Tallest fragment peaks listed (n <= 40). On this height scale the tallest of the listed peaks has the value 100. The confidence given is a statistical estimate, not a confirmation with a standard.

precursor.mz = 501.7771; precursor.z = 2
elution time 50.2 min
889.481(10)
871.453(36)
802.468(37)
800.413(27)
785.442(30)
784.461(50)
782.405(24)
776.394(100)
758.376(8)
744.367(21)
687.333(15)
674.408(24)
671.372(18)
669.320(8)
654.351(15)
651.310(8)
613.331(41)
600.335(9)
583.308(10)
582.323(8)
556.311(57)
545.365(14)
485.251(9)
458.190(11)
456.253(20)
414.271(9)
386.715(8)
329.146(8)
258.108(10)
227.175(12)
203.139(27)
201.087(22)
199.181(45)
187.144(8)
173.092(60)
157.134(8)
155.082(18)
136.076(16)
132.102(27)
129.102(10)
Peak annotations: 132.102 y1, 173.092 a2, 201.087 b2, 203.139 y2, 258.108 int(EQ), 329.146 b3, 414.271 int(KTLA), 458.190 b4, 545.365 y5, 669.320 b6-H2O, 674.408 y6, 687.333 b6, 782.405 b7-H2O, 784.461 y7-H2O, 785.442 y7-NH3, 800.413 b7, 802.468 y7, 871.453 b8
Possible identities:
1. AEQEKTLAL [confident, 99%]
Modified residues: none
Calculated monoisotopic mass: 1001.5393 Da
Error: +0.3 ppm
Explained intensity: 49%
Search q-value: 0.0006
Organism: Homo sapiens
Residues whose order the peaks leave open: A1-E2, K5-T6

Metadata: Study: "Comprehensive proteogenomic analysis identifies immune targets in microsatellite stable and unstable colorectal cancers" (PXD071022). Derived from Homo sapiens. Experimental condition: material: primary tumor tissue (sigmoid colon); clinical group: colon adenocarcinoma; extract: HLA class I peptides (W6/32 immunoprecipitation). Peptides analyzed as is, no protease digest. MS instrument: Orbitrap Ascend.